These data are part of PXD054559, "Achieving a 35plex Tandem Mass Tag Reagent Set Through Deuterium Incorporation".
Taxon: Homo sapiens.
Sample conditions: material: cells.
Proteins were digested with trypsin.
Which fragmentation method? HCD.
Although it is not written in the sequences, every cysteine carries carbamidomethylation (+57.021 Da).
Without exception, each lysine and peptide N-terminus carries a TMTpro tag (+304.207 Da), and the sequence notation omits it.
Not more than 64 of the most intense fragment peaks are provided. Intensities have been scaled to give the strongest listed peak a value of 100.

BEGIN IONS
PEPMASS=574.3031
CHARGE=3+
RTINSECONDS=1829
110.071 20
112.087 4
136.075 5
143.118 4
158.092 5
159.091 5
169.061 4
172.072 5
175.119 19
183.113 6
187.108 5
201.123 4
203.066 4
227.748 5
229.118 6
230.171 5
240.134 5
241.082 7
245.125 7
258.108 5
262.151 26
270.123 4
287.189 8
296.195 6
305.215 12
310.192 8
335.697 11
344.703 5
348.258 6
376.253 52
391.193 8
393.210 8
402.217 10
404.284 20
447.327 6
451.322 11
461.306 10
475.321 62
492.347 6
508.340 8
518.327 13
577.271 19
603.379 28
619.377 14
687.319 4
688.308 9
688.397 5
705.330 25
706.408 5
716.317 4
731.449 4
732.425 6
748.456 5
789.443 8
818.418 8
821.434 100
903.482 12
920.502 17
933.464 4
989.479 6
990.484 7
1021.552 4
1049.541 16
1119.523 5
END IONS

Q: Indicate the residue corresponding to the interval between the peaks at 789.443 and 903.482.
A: A residue mass of 114.043, that of asparagine (N), matches the observed gap of 114.039.

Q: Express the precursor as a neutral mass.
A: Take the m/z, subtract 1.00728, multiply what remains by 3, and you get 1719.887 Da.

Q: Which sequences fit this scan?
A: AVQEGNIQWESR
Reliability: near certain

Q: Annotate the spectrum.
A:
112.087  immonium R-NH3
158.092  y1-NH3
159.091  immonium W
172.072  GN internal
175.119  y1
245.125  y2-NH3
258.108  QE internal
262.151  y2
305.215  intact tag
348.258  a1
376.253  b1
391.193  y3
447.327  a2
475.321  b2
577.271  y4
603.379  b3
687.319  y5-H2O
688.308  y5-NH3
705.330  y5
732.425  b4
789.443  b5
818.418  y6
903.482  b6
989.479  y8
990.484  y8 M+1